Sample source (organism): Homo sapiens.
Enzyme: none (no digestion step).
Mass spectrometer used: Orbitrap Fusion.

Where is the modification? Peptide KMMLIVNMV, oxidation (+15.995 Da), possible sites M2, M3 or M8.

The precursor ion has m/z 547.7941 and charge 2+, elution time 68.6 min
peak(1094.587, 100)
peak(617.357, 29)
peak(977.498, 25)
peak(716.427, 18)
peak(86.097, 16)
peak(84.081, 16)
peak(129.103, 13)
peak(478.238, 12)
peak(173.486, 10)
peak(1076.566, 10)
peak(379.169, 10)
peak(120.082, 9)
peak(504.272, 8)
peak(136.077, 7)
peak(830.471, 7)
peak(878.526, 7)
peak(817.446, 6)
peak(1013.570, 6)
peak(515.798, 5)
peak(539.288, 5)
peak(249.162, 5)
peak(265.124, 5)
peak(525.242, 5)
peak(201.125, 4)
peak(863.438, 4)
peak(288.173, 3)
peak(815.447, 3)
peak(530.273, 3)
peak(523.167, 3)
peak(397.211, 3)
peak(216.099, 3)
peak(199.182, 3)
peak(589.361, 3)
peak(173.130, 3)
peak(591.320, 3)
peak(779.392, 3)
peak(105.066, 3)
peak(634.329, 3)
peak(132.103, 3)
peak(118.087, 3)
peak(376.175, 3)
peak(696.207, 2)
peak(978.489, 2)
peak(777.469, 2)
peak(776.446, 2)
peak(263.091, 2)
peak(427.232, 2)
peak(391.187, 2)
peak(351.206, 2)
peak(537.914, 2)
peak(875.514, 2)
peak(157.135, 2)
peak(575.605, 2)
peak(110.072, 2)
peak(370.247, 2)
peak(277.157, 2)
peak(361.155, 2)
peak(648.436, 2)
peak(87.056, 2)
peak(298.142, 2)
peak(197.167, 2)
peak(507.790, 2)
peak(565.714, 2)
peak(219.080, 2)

Judged by y4 at 478.238, b5 at 617.357 and b6 at 716.427, the fit is to M8 and not to M3. Judged by y4 at 478.238, b5 at 617.357 and b6 at 716.427, the fit is to M8 and not to M2. Localized to M8: KMMLIVNM(ox)V.

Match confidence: almost certain, 99%
Peak labels: y1 118.087, y2 265.124, y3 379.169, y4 478.238, y5 591.320, b3 391.187, b4 504.272, b5 617.357, b6 716.427, b7 830.471, b8 977.498, y2-CH4SO 201.125, y3-H2O 361.155, a5 589.361, parent-CH4SO^2 515.798, parent-NH3^2 539.288, parent 1094.587, MML internal 376.175, imm(K-NH3) 84.081, imm(L/I) 86.097, imm(N) 87.056